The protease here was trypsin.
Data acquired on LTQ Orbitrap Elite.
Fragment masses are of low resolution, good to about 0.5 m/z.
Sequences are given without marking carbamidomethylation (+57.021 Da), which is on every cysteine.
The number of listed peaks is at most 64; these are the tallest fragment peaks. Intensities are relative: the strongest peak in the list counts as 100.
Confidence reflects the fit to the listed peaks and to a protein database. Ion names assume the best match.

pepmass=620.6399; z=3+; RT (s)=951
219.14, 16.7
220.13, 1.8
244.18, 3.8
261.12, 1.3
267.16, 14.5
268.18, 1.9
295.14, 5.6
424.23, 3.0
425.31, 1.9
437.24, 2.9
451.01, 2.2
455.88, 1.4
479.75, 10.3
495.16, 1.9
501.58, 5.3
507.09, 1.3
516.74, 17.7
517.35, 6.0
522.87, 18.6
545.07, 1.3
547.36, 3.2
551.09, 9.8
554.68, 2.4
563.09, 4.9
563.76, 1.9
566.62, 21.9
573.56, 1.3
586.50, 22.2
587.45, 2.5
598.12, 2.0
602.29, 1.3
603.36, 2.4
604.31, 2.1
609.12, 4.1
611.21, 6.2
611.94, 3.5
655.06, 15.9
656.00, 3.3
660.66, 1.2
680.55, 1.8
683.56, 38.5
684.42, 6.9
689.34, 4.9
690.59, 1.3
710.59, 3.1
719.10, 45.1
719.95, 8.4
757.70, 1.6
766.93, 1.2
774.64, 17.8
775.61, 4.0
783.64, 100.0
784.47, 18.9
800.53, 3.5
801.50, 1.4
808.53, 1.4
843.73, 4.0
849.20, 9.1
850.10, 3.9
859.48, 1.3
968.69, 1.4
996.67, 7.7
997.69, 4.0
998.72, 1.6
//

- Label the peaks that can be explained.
  501.58 -> y(8)^2+ | 551.09 -> y(9)^2+ +V | 586.50 -> y(10)^2+ +A | 655.06 -> y(11)^2+ +H | 683.56 -> y(12)^2+ +G | 719.10 -> y(13)^2+ +A | 479.75 -> y(13)^3+ | 783.64 -> y(14)^2+ +E | 522.87 -> y(14)^3+ | 849.20 -> y(15)^2+ +M | 566.62 -> y(15)^3+ | 295.14 -> b(2) +YM | 424.23 -> b(3) +E | 689.34 -> b(6) +AGH | 774.64 -> y(14)-18^2+ | 516.74 -> y(14)-18^3+ | 267.16 -> a(2)

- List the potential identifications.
  YMEAGHAVTPTEELRR - confident, 99%

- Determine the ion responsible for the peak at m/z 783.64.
  The peak at m/z 783.64 is y(14)^2+: the last 14 residues (EAGHAVTPTEELRR), charge 2+.

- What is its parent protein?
  Uncharacterized protein (Tb06.4F7.230, Q586A6), residues 50 to 65.

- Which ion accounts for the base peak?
  The m/z 783.64 peak is y(14)^2+, meaning the last 14 residues (EAGHAVTPTEELRR), charge 2+.

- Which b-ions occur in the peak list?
  b2, b3 and b6.